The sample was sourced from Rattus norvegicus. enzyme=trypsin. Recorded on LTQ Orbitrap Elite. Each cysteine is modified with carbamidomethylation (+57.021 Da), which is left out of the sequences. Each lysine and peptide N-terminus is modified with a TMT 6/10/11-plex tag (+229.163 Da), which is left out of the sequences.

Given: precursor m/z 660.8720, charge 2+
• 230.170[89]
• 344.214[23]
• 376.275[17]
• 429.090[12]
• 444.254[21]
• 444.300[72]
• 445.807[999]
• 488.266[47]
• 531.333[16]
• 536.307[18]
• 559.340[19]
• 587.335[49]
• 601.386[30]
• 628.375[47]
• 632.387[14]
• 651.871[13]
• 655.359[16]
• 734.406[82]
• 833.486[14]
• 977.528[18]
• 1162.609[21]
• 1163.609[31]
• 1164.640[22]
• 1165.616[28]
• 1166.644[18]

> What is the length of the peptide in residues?
The peptide is 8 residues long.

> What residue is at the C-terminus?
Lysine (K).

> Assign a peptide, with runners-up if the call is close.
NGSVPTCK 99%

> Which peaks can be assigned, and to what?
230.170,intact tag
344.214,b(1)
376.275,y(1)
488.266,b(3)
536.307,y(2)
559.340,a(4)
587.335,b(4)
651.871,prec-H2O++
734.406,y(4)
977.528,y(7)